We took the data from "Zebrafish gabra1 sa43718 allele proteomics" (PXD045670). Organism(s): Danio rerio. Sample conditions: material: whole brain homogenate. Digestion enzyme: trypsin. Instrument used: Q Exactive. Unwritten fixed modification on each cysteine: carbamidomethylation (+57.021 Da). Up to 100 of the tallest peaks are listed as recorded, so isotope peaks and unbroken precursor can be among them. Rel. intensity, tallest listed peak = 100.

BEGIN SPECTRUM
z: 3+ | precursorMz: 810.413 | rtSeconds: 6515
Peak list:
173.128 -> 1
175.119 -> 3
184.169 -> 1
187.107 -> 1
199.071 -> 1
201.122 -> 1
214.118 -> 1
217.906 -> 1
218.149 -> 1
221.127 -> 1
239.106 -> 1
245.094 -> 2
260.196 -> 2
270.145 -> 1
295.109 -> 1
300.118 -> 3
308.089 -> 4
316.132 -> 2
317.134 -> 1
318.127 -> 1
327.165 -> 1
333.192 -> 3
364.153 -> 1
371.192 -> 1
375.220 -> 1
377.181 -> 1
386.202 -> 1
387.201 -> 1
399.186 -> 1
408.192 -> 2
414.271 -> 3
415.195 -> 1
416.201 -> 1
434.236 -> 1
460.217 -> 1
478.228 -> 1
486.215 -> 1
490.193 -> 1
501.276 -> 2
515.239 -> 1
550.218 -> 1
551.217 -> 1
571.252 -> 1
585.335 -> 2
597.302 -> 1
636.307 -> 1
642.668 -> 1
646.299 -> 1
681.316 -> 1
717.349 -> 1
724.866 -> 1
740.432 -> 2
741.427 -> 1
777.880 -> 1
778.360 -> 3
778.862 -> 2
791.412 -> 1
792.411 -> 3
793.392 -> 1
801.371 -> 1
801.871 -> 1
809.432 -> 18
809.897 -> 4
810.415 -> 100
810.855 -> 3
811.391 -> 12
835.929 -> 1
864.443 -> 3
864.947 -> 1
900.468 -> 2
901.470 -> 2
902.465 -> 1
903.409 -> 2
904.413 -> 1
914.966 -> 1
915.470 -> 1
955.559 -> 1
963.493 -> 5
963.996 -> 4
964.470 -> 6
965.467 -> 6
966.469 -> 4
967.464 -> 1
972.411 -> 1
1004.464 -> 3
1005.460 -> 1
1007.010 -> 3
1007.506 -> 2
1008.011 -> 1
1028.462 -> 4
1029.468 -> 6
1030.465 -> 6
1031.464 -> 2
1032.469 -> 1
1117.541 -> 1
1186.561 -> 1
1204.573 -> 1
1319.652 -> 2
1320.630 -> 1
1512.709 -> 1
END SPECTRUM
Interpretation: ESTVSPTGPSSEESVSKPTQPVAK
Assignment confidence: 90%
Elemental formula: C102H169N27O41 | Monoisotopic mass: 2428.1969 Da | Matched intensity: 16% | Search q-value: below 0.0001 | From protein: La ribonucleoprotein 4Aa (larp4aa, E9QDP4)
Annotated peaks:
218.15  y2
414.27  y4
740.43  y7
955.56  y9
835.93  y16++
864.44  y17++
914.97  y18++
963.49  y19++
1007.01  y20++
318.13  b3
1030.47  b11
201.12  y2-NH3
199.07  b2-H2O
300.12  b3-H2O
399.19  b4-H2O
486.22  b5-H2O
327.17  PTQ internal
864.95  y17++ isotope
915.47  y18++ isotope
964.00  y19++ isotope
1007.51  y20++ isotope
1008.01  y20++ 2nd isotope
1031.46  b11 isotope
1032.47  b11 2nd isotope